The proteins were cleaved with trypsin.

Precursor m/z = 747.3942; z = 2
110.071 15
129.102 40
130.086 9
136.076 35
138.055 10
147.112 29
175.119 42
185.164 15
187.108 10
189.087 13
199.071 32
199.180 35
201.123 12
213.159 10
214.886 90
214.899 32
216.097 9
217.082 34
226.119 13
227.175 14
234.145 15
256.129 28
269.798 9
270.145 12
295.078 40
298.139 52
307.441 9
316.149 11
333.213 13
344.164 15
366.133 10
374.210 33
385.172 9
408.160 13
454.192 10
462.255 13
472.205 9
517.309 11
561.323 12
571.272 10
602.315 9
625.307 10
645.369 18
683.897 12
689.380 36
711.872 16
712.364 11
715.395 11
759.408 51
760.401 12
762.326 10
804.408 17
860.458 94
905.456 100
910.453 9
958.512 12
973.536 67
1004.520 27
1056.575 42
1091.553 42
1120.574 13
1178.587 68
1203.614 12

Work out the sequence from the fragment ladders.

With a charge of 2+, the precursor at m/z 747.3942 amounts to 1492.774 Da as a neutral molecule.

The y ladder begins at 19.018 (water plus a proton) and is read from the C-terminus:
y1 175.119: +156.101 = R
y ion 517.309: +342.190 = perhaps R + W (order unknown)
y ion 645.369: +128.060 = Q
y ion 759.408: +114.039 = N
y ion 860.458: +101.050 = T
y ion 973.536: +113.078 = L/I
y ion 1120.574: +147.038 = M(+15.99)
Interval from the last y ion to the full peptide (MH+): 373.21 = a gap, left open

b ladder from the N-terminus, baseline proton = 1.007:
b2 227.175: +226.168 = a mass that would fit L/I + L/I
b3 374.210: +147.035 = M(+15.99)

So far the sequence reads [226.168 Da]M[Oxidation]M[Oxidation]LTNQ[342.190 Da]R, with masses in place of the unread parts. Mass does not tell L from I, so L stands for either.

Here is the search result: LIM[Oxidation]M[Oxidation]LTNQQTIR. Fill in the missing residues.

Gap 226.168 -> LI (226.168)
Gap 342.190 -> QTI (342.190)
Whole peptide: calculated 1492.774 Da, measured 1492.774.

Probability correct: 0.99
Peak assignments: 175.119 -> y1 | 199.180 -> a2 | 227.175 -> b2 | 374.210 -> b3 | 408.160 -> int IM[Oxidation]M[Oxidation] | 517.309 -> y4 | 625.307 -> y10-H2O²⁺ | 645.369 -> y5 | 715.395 -> precursor-CH4SO²⁺ | 759.408 -> y6 | 860.458 -> y7 | 973.536 -> y8 | 1056.575 -> y9-CH4SO | 1120.574 -> y9 | 1203.614 -> y10-CH4SO